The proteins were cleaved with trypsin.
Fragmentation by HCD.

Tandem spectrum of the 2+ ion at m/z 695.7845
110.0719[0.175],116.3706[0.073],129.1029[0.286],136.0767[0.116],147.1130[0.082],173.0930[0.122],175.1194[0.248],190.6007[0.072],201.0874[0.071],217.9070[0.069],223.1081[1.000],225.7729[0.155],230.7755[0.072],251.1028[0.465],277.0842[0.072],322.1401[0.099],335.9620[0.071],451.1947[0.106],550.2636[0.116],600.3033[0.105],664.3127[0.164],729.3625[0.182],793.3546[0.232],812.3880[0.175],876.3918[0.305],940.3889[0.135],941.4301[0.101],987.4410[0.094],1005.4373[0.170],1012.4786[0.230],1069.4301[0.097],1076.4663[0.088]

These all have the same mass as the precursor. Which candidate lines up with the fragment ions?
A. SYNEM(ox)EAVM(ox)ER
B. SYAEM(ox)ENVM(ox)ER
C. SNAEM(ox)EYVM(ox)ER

SYAEM(ox)ENVM(ox)ER, candidate B. Matched b and y ions per candidate: 5 for A, 9 for B and 4 for C.

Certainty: almost certain, 99%
Annotation: 175.1194 [y1], 451.1947 [y3], 550.2636 [y4], 664.3127 [y5], 793.3546 [y6], 1069.4301 [y8], 251.1028 [b2], 322.1401 [b3], 940.3889 [b8], 876.3918 [y7-CH4SO], 1005.4373 [y8-CH4SO], 1076.4663 [y9-CH4SO], 223.1081 [a2], 173.0930 [int. AE-CO], 201.0874 [int. AE], 277.0842 [int. EM(ox)], 136.0767 [imm Y]